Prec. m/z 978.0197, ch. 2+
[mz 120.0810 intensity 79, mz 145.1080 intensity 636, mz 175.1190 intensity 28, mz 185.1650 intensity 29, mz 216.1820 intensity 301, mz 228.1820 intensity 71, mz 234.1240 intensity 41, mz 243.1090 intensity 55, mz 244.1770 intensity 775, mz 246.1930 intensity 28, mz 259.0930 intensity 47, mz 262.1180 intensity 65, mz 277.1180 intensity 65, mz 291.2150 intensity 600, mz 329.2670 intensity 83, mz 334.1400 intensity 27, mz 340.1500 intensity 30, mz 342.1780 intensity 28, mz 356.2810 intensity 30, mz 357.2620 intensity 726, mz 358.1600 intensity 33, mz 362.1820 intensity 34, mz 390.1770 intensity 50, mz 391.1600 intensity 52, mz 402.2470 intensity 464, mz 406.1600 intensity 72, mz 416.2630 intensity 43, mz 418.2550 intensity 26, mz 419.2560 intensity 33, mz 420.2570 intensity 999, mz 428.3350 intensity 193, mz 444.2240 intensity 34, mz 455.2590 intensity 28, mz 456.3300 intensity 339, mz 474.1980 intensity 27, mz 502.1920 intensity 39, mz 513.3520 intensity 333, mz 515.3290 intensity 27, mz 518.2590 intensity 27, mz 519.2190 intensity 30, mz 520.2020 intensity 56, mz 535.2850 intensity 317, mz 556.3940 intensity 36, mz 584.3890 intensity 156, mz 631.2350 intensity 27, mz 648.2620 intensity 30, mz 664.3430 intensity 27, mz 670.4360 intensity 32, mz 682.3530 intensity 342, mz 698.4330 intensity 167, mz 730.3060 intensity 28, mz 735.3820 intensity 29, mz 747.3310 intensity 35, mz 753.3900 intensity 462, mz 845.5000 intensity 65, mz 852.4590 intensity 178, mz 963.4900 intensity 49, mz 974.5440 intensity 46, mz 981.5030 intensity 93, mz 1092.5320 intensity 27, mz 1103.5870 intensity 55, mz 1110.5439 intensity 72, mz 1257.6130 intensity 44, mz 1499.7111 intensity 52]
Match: [iTRAQ4plex]-VLVGANFEEVAFDEK[iTRAQ4plex] (prob. 99%)
PTMs: an iTRAQ 4-plex tag on the N-terminus and an iTRAQ 4-plex tag on K15
Chemical formula: C84[13C]6H139N19[15N]2O27
Intensity explained: 93%
Protein: Protein disulfide-isomerase (P4hb, P09103)
Order taken from the database: none
Fragment assignments:
ion	m/z
y1	291.2150
y2	420.2570
y3	535.2850
y4	682.3530
y5	753.3900
y6	852.4590
y7	981.5030
y8	1110.5439
y9	1257.6130
y12	1499.7111
b1	244.1770
b2	357.2620
b3	456.3300
b4	513.3520
b5	584.3890
b6	698.4330
b7	845.5000
b8	974.5440
b9	1103.5870
y2-H2O	402.2470
y3-NH3	518.2590
y4-H2O	664.3430
y5-H2O	735.3820
y7-H2O	963.4900
y8-H2O	1092.5320
a1	216.1820
a2	329.2670
a3	428.3350
a5	556.3940
a6	670.4360
int(NF-CO)	234.1240
int(GAN)	243.1090
int(EE)	259.0930
int(NF)	262.1180
int(FE)	277.1180
int(AFD)	334.1400
int(EEV-H2O)	340.1500
int(VGAN)	342.1780
int(EEV)	358.1600
int(GANF)	390.1770
int(NFE)	391.1600
int(FEE)	406.1600
int(NFEE)	520.2020
imm(F)	120.0810
intact tag	145.1080

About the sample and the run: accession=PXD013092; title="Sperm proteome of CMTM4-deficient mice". The sample comes from Mus musculus. Sample details: material: sperm; itraq mix: Cmtm4 knockout and wild type. Digestion was done with trypsin. MS instrument: Q Exactive.